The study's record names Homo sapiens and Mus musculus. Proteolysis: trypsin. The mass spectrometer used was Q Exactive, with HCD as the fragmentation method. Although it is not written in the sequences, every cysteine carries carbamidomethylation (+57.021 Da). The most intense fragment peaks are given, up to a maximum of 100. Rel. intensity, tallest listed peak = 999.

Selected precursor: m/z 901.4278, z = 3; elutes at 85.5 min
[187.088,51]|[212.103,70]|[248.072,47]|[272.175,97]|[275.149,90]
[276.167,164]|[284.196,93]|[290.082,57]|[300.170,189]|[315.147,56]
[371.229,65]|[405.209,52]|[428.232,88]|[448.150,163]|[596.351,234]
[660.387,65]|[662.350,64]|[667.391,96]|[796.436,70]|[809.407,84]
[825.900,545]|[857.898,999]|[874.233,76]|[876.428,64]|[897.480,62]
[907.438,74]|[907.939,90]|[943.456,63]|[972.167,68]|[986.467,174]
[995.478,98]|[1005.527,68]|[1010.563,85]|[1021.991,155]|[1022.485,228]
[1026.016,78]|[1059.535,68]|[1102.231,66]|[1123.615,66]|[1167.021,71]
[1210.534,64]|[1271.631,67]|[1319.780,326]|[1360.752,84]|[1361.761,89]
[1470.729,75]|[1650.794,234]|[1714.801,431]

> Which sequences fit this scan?
#1 GILSCEASAVPM(+15.99)AEFQWFKEETR (0.99)

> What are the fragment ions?
| m/z | ion |
|---|---|
| 857.898 | y13++ |
| 825.900 | y13-CH4SO++ |
| 1714.801 | y13+ |
| 1650.794 | y13-CH4SO+ |
| 1022.485 | y17++ isotope |
| 986.467 | y16++ |
| 276.167 | y2+ |
| 448.150 | internal SCEA |
| 1021.991 | y17++ |
| 995.478 | y7+ |
| 284.196 | b3+ |
| 907.939 | y14++ isotope |
| 809.407 | y6+ |
| 1470.729 | y11+ |
| 907.438 | y14++ |
| 371.229 | b4+ |
| 662.350 | y5+ |
| 405.209 | y3+ |

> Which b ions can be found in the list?
b3 and b4.